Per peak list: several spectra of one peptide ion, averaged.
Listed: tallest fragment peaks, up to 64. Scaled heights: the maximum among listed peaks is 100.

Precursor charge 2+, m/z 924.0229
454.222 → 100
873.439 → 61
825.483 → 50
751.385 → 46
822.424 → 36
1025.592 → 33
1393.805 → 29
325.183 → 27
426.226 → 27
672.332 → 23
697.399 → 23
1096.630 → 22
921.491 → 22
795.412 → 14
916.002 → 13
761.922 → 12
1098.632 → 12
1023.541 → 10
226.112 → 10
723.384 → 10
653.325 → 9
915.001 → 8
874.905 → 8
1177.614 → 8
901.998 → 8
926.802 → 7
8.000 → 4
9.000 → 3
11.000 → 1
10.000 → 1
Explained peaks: 825.483 [y8] | 1025.592 [y10 +VT] | 1096.630 [y11 +A] | 1393.805 [y14 +PTV] | 697.399 [y14++] | 761.922 [y15++ +E] | 226.112 [b3 +PGA] | 325.183 [b4 +V] | 454.222 [b5 +E] | 751.385 [b8 +PTV] | 822.424 [b9 +A] | 921.491 [b10 +V] | 426.226 [a5] | 723.384 [a8] | 915.001 [p-H2O++]
Possible sequences:
1) PGAVEPTVAVTPANVAVVR (fairly high, 90%)
Mods: none | Calculated monoisotopic mass: 1846.0312 Da

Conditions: The sample originates from Zea mays. Fragmentation | CID.